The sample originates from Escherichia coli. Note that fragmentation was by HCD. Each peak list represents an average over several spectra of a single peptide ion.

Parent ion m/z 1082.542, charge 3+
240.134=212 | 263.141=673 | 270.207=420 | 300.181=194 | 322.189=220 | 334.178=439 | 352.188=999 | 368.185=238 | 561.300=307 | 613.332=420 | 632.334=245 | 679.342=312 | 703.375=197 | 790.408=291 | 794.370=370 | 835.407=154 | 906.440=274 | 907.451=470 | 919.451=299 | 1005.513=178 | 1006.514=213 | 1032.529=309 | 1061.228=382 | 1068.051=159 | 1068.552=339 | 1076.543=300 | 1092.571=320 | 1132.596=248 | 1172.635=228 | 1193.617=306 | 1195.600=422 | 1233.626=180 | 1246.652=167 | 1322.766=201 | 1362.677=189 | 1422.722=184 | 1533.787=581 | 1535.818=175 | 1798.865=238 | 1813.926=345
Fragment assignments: 322.189 = y(2), 679.342 = y(5), 794.370 = y(6), 907.451 = y(7), 1092.571 = y(9), 1193.617 = y(10), 1068.051 = y(19) 2+, 1076.543 = precursor-H2O 3+, 1068.552 = y(19) 2+ isotope
Putative peptide: ETVDFYDLKGDLESVLDLTGKLN[+0.9840]EVEFR
Confidence: 90%
Also possible: -
PTMs: deamidation on N23
Chemical formula: C145H225N33O51
Calculated mass: 3244.6027 Da
Bond coverage: 7 of 27